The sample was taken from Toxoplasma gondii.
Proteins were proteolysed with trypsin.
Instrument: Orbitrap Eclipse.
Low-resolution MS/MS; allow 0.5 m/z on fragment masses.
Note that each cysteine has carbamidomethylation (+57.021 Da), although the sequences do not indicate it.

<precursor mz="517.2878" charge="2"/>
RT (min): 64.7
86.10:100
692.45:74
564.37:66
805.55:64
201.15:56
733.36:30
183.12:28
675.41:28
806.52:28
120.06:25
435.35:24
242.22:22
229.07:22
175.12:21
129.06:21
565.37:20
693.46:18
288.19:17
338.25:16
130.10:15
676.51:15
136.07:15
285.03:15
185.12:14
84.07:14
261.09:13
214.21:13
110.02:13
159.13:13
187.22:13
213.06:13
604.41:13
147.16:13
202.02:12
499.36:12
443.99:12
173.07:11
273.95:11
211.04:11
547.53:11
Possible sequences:
* EVLQEFLR 99%
Modifications: none | Formula: C47H76N12O14 | Monoisotopic mass: 1032.5604 Da | Precursor error: +0.6 ppm | Bonds covered: 6 of 7 | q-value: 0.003 | Source protein: RAP domain-containing protein (TGME49_273885, S8GJN0) | Order taken from the database: E1-V2
Fragment ions: imm. L/I 86.10 | imm. F 120.06 | y1 175.12 | a2 201.15 | b2 229.07 | y2 288.19 | y3 435.35 | y4 564.37 | y4 M+1 565.37 | y5-NH3 675.41 | y5-NH3 M+1 676.51 | y5 692.45 | y5 M+1 693.46 | y6 805.55 | y6 M+1 806.52